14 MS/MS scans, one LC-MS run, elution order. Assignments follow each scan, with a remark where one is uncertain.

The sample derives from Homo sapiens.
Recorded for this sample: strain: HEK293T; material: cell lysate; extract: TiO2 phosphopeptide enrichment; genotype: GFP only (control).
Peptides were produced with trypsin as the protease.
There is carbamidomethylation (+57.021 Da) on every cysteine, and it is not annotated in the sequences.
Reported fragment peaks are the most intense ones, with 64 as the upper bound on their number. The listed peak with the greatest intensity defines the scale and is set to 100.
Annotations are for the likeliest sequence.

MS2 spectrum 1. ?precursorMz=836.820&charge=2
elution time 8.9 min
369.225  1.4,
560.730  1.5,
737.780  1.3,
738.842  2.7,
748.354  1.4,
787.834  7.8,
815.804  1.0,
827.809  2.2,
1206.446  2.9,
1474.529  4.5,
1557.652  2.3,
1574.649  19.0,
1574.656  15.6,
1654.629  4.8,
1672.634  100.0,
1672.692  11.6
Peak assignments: {"369.23": "y3", "1474.53": "y12", "737.78": "y12++", "1206.45": "b11-H3PO4", "787.83": "precursor-H3PO4++", "827.81": "precursor-H2O++", "1672.63": "precursor"}
Sequence: TPS[Phospho]RHSCSGSS[Phospho]PPR
Match probability: 10%
Lower-ranked matches: TPSRHS[Phospho]CSGSS[Phospho]PPR, probability 10%; TPSRHSCS[Phospho]GSS[Phospho]PPR, probability 10%; TPSRHSCSGS[Phospho]S[Phospho]PPR, probability 5%
Positional isomers that this scan does not fully resolve.
Neutral mass: 1671.625 Da

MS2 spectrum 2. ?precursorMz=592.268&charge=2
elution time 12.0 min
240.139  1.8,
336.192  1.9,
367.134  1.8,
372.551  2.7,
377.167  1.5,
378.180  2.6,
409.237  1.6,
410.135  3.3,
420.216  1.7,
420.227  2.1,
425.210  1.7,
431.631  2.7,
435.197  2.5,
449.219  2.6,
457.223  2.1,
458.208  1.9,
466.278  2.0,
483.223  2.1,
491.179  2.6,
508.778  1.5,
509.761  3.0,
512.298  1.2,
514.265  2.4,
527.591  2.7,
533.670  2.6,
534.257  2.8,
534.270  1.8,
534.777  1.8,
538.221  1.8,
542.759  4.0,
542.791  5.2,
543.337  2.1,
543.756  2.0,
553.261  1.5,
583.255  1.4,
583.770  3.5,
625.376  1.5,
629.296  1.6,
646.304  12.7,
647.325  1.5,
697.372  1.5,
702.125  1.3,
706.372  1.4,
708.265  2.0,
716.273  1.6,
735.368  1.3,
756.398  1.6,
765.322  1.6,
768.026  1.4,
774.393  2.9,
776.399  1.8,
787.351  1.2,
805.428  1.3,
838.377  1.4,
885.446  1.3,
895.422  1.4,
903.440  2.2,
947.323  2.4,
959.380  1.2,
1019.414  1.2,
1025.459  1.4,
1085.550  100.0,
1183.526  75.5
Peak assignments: {"420.22": "y4", "646.30": "y6", "774.39": "y7", "903.44": "y8", "410.14": "b3", "538.22": "b4", "756.40": "y7-H2O", "885.45": "y8-H2O", "1019.41": "b9-H2O", "583.26": "precursor-H2O++", "1183.53": "precursor"}
Sequence: S[Phospho]LEKPEGSEK
Match probability: 90%
Formula: C46H79N12O22P
Cleavages seen: 4 of 9
Neutral mass: 1182.521 Da
Order taken from the database: S1-L2, P5-E6, G7-K10

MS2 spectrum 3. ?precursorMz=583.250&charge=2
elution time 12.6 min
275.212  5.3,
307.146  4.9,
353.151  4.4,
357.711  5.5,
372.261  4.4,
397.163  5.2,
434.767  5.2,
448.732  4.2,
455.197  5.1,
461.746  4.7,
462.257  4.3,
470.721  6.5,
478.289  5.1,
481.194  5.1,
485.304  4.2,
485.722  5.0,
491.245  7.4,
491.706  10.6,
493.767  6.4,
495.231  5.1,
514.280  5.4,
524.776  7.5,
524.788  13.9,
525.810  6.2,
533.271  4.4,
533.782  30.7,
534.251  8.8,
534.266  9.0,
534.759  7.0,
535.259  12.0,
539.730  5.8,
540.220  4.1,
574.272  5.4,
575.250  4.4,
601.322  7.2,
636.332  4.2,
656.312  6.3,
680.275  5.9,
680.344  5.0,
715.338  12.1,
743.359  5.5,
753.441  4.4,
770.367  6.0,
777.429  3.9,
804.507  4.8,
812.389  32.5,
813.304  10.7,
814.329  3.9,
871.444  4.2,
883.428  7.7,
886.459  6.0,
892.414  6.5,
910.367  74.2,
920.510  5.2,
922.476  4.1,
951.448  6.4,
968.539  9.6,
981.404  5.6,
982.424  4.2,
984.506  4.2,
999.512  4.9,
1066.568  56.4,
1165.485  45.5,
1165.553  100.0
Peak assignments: {"540.22": "y4", "813.30": "y7", "910.37": "y8", "981.40": "y9", "539.73": "y10++", "680.28": "y6-H2O", "715.34": "y7-H3PO4", "812.39": "y8-H3PO4", "883.43": "y9-H3PO4", "534.27": "precursor-H3PO4++", "1165.49": "precursor"}
Sequence: SPAPDSAS[Phospho]PTR
Match probability: 80%
Lower-ranked matches: SPAPDSASPT[Phospho]R, probability 15%
Positional isomers that this scan does not fully resolve.
Neutral mass: 1164.485 Da

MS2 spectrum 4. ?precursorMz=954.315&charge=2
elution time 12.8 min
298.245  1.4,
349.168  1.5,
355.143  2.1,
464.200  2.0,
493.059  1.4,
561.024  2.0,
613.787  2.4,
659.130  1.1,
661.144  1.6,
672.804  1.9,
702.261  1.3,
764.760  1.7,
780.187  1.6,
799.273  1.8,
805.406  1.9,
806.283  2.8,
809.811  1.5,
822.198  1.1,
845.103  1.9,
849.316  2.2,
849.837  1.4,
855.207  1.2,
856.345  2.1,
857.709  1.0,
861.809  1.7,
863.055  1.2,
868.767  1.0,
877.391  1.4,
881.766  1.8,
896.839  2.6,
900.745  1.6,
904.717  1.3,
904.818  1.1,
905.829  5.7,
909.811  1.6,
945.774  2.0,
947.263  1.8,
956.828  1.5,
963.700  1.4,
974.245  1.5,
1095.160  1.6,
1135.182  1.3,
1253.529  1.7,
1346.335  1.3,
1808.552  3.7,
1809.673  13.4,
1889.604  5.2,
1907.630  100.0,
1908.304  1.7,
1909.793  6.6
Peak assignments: {"349.17": "y3", "464.20": "y4", "855.21": "y7", "780.19": "y6-H2O", "799.27": "b7-H2O", "1907.63": "precursor"}
Sequence: NDVDDEEVHGS[Phospho]S[Phospho]DDSK
Match probability: 50%
Lower-ranked matches: NDVDDEEVHGSS[Phospho]DDS[Phospho]K, probability 5%
Positional isomers that this scan does not fully resolve.
Neutral mass: 1906.615 Da

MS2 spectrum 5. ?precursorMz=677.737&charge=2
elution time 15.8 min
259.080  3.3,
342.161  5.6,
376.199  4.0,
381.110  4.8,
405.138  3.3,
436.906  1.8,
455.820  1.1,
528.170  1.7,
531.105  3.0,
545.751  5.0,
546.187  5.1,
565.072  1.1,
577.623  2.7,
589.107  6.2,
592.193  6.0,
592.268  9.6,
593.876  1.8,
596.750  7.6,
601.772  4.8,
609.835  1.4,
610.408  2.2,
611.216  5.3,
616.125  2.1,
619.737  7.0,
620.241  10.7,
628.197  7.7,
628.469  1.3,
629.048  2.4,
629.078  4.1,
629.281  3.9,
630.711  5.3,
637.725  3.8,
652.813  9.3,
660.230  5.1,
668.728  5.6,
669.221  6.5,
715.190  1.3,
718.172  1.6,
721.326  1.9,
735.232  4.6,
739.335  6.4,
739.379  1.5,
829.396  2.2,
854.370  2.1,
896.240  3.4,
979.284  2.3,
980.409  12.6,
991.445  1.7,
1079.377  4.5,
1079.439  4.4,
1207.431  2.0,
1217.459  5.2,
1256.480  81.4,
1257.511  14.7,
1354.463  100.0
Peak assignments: {"376.20": "y4", "592.27": "y6", "739.34": "y7", "854.37": "y8", "1207.43": "y11", "616.13": "b5", "979.28": "b8", "721.33": "y7-H2O", "980.41": "y10-H3PO4", "668.73": "precursor-H2O++", "669.22": "precursor-NH3++", "1354.46": "precursor"}
Sequence: M[Oxidation]EGS[Phospho]DFESSGGR
Match probability: 90%
Formula: C49H76N15O26PS
Cleavages seen: 5 of 11
Neutral mass: 1353.459 Da
Order taken from the database: E2-S4, E7-S8, S9-R12

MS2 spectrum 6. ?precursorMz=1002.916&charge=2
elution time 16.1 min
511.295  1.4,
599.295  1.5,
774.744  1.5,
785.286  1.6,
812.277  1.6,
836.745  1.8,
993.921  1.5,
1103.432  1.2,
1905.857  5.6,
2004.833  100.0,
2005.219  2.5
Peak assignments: none made
Sequence: unassigned
Neutral mass: 2003.817 Da

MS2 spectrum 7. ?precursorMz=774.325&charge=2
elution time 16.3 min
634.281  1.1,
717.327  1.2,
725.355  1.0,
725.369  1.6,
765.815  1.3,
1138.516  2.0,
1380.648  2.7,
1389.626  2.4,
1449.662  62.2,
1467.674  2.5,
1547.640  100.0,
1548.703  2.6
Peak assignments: {"1138.52": "y8", "634.28": "y9++", "1380.65": "y10", "765.82": "precursor-NH3++", "1547.64": "precursor"}
Sequence: S[Phospho]IEEREEEYQR
Match probability: 90%
Formula: C60H95N18O28P
Cleavages seen: 3 of 10
Neutral mass: 1546.635 Da
Order taken from the database: E4-R11

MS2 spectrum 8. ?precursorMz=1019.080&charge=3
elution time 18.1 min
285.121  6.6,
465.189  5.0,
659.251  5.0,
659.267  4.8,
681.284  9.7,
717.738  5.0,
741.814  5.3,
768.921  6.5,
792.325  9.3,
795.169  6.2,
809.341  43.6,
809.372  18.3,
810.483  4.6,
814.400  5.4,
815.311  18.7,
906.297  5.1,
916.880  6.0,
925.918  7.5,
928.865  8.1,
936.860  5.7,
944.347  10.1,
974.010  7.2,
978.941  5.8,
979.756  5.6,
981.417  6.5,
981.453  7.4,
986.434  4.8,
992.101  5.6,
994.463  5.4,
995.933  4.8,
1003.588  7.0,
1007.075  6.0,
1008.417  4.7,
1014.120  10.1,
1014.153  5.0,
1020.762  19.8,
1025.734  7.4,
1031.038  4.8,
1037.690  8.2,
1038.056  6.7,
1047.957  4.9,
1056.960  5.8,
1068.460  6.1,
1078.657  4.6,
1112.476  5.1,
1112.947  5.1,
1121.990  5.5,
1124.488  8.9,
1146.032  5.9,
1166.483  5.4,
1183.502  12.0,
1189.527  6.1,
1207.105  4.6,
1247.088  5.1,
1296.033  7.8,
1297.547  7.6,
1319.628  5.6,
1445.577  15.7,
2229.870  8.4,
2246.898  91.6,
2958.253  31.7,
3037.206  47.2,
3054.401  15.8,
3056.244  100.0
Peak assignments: {"815.31": "y8", "944.35": "y9", "659.25": "y12++", "936.86": "y17++", "2246.90": "y20", "681.28": "b6", "809.34": "b7", "1183.50": "b10", "1297.55": "b11", "2229.87": "y20-NH3", "285.12": "b3-H2O", "792.33": "b7-NH3", "1166.48": "b10-NH3", "986.43": "precursor-H3PO4+++"}
Sequence: QSSYSQQPYNNQGQQQNMESSGS[Phospho]QGGR
Match probability: 30%
Lower-ranked matches: QSSYSQQPYNNQGQQQNMESS[Phospho]GSQGGR, probability 30%; QSSYSQQPYNNQGQQQNMES[Phospho]SGSQGGR, probability 25%
Positional isomers that this scan does not fully resolve.
Neutral mass: 3054.218 Da

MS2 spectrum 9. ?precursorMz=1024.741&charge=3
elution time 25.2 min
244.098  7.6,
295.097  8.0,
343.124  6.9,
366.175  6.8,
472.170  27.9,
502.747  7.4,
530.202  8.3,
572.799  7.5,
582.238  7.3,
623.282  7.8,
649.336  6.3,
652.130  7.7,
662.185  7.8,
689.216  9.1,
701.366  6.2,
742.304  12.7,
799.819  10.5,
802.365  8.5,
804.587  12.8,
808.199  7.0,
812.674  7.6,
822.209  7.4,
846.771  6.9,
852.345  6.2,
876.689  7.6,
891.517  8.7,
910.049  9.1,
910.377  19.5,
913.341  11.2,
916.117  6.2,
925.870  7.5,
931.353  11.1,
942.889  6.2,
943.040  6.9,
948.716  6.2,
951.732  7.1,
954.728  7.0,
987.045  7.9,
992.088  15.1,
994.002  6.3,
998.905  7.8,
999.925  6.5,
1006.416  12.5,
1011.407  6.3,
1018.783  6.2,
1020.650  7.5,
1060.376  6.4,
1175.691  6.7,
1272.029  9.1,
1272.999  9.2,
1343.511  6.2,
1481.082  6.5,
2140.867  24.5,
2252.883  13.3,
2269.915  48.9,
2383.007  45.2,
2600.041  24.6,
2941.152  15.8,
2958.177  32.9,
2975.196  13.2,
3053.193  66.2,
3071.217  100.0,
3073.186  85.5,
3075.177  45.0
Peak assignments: none made
Sequence: unknown
Neutral mass: 3071.201 Da

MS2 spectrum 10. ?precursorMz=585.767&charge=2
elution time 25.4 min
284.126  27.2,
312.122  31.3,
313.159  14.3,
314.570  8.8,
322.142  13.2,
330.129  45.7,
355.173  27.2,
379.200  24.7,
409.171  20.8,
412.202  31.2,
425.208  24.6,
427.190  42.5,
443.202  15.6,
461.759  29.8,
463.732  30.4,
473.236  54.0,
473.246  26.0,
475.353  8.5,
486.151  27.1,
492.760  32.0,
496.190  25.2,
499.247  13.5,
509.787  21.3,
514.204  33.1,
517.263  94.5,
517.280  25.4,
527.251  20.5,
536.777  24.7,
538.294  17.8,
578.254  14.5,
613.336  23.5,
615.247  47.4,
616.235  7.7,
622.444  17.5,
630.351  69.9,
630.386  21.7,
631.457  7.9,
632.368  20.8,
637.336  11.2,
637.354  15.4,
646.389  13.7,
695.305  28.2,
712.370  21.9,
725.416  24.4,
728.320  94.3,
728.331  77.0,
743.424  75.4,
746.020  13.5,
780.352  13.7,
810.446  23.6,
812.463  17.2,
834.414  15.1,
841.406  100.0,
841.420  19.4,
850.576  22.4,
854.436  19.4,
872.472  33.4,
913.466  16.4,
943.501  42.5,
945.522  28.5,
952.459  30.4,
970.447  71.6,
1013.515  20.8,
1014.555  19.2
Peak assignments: {"728.32": "y6", "841.41": "y7", "970.45": "y8", "330.13": "b3", "517.26": "y5-H3PO4", "630.35": "y6-H3PO4", "743.42": "y7-H3PO4", "412.20": "y7-H2O++", "872.47": "y8-H3PO4", "943.50": "y9-H3PO4", "312.12": "b3-H2O", "536.78": "precursor-H3PO4++"}
Sequence: EAELLTS[Phospho]AEK
Match probability: 55%
Lower-ranked matches: EAELLT[Phospho]SAEK, probability 40%
Positional isomers that this scan does not fully resolve.
Neutral mass: 1169.519 Da

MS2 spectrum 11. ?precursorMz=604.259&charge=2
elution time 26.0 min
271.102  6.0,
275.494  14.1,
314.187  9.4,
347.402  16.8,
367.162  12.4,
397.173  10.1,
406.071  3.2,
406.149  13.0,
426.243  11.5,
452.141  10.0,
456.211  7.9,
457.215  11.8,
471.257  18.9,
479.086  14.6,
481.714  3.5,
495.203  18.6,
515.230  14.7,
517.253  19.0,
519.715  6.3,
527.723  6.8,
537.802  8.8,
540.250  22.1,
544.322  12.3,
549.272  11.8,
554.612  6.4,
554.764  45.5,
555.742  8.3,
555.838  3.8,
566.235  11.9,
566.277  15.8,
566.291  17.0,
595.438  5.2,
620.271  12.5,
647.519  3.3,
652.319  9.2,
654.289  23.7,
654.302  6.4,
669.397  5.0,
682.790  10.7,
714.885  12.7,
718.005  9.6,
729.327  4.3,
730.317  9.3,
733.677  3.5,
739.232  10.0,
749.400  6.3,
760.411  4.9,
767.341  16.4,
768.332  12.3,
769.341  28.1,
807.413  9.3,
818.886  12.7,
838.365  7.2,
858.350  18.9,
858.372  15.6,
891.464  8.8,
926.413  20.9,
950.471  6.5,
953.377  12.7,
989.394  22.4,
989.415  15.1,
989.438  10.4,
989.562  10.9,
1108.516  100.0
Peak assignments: {"729.33": "y6", "858.35": "y7", "989.39": "y8", "495.20": "y8++", "566.24": "b5"}
Sequence: AFMESSS[Phospho]LQK
Match probability: 40%
Lower-ranked matches: AFMESS[Phospho]SLQK, probability 30%; AFMES[Phospho]SSLQK, probability 20%
Positional isomers that this scan does not fully resolve.
Neutral mass: 1206.503 Da

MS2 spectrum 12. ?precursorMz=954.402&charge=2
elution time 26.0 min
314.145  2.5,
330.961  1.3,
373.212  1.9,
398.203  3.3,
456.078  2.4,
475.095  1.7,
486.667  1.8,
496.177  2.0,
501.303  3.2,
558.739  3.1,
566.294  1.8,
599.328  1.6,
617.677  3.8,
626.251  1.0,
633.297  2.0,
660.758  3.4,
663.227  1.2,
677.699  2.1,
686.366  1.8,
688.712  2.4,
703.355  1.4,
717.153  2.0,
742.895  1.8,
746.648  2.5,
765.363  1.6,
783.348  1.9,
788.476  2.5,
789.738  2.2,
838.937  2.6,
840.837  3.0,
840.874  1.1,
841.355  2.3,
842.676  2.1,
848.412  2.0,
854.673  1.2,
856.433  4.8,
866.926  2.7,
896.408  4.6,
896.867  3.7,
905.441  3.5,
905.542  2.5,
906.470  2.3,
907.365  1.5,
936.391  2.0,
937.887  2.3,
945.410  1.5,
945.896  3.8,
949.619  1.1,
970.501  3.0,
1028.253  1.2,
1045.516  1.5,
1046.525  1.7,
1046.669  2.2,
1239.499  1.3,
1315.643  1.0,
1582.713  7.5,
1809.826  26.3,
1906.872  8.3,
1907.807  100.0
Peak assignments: {"373.21": "y3", "501.30": "y4", "896.41": "y7", "840.84": "y14++", "496.18": "b4", "1582.71": "y14-H3PO4", "398.20": "b4-H3PO4", "945.41": "precursor-H2O++", "945.90": "precursor-NH3++"}
Sequence: NLTS[Phospho]SSLNDIS[Phospho]DKPEK
Match probability: 20%
Lower-ranked matches: NLTS[Phospho]SS[Phospho]LNDISDKPEK, probability 20%; NLTS[Phospho]S[Phospho]SLNDISDKPEK, probability 15%; NLT[Phospho]SSSLNDIS[Phospho]DKPEK, probability 10%
Positional isomers that this scan does not fully resolve.
Neutral mass: 1906.789 Da

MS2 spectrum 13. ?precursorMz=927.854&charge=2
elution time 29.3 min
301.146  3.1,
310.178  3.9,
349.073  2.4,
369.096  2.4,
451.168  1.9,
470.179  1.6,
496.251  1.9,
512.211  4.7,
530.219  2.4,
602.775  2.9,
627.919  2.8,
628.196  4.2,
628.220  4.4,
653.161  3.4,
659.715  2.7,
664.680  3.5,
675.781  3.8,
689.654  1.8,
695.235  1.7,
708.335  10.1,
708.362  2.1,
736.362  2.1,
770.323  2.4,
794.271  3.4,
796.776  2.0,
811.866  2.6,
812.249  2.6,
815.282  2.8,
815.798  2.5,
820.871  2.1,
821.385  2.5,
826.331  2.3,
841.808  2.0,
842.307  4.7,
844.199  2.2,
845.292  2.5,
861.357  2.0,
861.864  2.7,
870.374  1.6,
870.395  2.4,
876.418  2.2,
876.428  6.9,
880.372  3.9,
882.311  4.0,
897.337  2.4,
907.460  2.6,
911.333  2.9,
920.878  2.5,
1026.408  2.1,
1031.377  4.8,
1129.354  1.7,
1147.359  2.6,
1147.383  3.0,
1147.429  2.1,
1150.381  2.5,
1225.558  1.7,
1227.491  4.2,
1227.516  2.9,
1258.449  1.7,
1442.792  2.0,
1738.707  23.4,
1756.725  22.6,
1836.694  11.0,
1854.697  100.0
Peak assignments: {"310.18": "y2", "496.25": "y3", "708.34": "y5", "876.43": "y7", "1227.52": "y10", "841.81": "y14++", "628.20": "b6", "1147.36": "b11", "1026.41": "y8-NH3", "530.22": "b6-H3PO4", "794.27": "b8-H2O", "1129.35": "b11-H2O", "1854.70": "precursor"}
Sequence: ATSS[Phospho]SNPSS[Phospho]PAPDWYK
Match probability: 20%
Lower-ranked matches: ATSSS[Phospho]NPSS[Phospho]PAPDWYK, probability 20%; ATS[Phospho]SSNPSS[Phospho]PAPDWYK, probability 15%; ATSS[Phospho]SNPS[Phospho]SPAPDWYK, probability 10%
Positional isomers that this scan does not fully resolve.
Neutral mass: 1853.693 Da

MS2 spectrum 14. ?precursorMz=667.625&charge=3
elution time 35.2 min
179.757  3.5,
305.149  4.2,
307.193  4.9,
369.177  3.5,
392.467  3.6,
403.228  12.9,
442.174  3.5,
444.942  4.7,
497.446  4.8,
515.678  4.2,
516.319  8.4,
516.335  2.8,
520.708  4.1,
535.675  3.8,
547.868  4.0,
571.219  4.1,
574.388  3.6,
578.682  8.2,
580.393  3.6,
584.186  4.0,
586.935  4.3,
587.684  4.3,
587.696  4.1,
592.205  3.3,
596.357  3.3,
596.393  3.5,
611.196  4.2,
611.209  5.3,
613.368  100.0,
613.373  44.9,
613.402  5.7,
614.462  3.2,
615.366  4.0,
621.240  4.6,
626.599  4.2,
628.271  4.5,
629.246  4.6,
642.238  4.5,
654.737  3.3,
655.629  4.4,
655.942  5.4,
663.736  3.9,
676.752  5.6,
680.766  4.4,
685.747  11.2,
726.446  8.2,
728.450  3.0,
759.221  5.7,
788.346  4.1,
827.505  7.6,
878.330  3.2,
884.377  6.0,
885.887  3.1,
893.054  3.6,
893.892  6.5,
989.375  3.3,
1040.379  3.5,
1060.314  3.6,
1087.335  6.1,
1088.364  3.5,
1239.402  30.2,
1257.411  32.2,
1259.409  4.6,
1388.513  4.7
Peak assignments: {"403.23": "y3", "516.32": "y4", "613.37": "y5", "307.19": "y5++", "726.45": "y6", "827.51": "y7", "1087.34": "b9", "587.68": "b10++", "1388.51": "b12", "989.38": "b9-H3PO4", "578.68": "b10-H2O++", "1257.41": "b11-H2O", "685.75": "b12-H2O++"}
Sequence: S[Phospho]QSSHSYDDSTLPLIDR
Match probability: 30%
Lower-ranked matches: SQSSHSY[Phospho]DDSTLPLIDR, probability 30%; SQSSHS[Phospho]YDDSTLPLIDR, probability 10%; SQS[Phospho]SHSYDDSTLPLIDR, probability 10%
Positional isomers that this scan does not fully resolve.
Neutral mass: 1999.853 Da